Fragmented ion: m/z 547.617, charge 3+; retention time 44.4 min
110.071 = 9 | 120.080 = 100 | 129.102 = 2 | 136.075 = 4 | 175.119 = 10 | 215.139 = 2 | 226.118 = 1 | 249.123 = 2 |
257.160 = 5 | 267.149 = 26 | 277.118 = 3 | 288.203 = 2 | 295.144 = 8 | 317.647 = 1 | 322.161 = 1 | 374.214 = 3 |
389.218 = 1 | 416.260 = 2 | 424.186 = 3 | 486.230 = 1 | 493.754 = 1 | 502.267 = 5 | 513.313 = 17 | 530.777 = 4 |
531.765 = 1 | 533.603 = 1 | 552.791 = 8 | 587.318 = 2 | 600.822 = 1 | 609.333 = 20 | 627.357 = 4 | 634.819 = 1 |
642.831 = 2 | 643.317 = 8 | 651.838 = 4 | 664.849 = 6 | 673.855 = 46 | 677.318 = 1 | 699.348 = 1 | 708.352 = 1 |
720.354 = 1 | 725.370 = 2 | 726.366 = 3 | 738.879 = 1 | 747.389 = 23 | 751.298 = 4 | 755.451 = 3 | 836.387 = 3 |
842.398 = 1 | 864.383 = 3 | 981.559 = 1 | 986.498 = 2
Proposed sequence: FFEITPEKNPQLR plus a sodium ion in place of a proton (+21.982 Da), site not determined, 90%
Peaks accounted for: {"imm F": 120.080, "y1": 175.119, "int(IT)": 215.139, "int(PQ)": 226.118, "int(FE-CO)": 249.123, "y4++": 257.160, "a2": 267.149, "int(FE)": 277.118, "y2": 288.203, "b2": 295.144, "y3": 416.260, "b3": 424.186, "y8-NH3++": 493.754, "y8++": 502.267, "y4": 513.313, "y9++": 552.791, "y10-NH3++": 600.822, "y10++": 609.333, "y5": 627.357, "y11-H2O++": 664.849, "y11++": 673.855, "b11++": 677.318, "y12-NH3++": 738.879, "y12++": 747.389, "y6": 755.451, "y8-NH3": 986.498}

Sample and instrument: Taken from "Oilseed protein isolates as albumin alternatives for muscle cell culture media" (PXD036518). Recorded for this sample: organism: Glycine max; material: soybean protein isolate; extract: alkaline extraction, acid precipitation, soluble at pH 7.2, ultrafiltration 3 kDa. Digested with trypsin. Instrument: Orbitrap Exploris 480 (fragmentation by HCD).